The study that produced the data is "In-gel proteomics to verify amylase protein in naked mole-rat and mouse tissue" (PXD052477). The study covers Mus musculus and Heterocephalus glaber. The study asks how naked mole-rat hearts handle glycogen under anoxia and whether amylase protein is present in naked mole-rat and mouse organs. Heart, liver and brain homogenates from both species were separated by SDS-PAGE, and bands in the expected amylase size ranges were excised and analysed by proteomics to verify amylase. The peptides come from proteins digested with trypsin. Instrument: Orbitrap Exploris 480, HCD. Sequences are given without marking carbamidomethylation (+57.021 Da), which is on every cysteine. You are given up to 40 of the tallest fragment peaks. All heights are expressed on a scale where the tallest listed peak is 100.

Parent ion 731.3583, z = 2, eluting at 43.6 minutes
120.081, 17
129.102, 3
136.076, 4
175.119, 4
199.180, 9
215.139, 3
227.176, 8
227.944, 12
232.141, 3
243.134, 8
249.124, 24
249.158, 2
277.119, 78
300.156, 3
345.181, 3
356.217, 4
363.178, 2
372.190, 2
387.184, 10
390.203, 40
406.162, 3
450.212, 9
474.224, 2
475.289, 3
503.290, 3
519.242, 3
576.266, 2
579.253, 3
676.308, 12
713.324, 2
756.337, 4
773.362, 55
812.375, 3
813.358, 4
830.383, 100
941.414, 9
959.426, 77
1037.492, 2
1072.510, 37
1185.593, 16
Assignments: [(175.119, "y1"), (232.141, "y2"), (363.178, "y3"), (450.212, "y4"), (579.253, "y5"), (676.308, "y6"), (773.362, "y7"), (387.184, "y7++"), (830.383, "y8"), (959.426, "y9"), (1072.510, "y10"), (1185.593, "y11"), (277.119, "b2"), (390.203, "b3"), (503.290, "b4"), (756.337, "y7-NH3"), (812.375, "y8-H2O"), (813.358, "y8-NH3"), (941.414, "y9-H2O"), (372.190, "b3-H2O"), (249.124, "a2"), (475.289, "a4"), (199.180, "LL-CO internal"), (215.139, "EL-CO internal"), (227.176, "LL internal"), (243.134, "EL internal"), (300.156, "LEG internal"), (356.217, "ELL internal"), (120.081, "imm F")]
Peptide call: FELLEGPPESMGR
Estimated probability: 99%
PTMs: none
Elemental formula: C64H100N16O21S
Theoretical neutral mass: 1460.6970 Da
Error: +3.5 ppm
Explained intensity: 94%
Cleavages seen: 11 of 12
Neutral mass: 1460.702 Da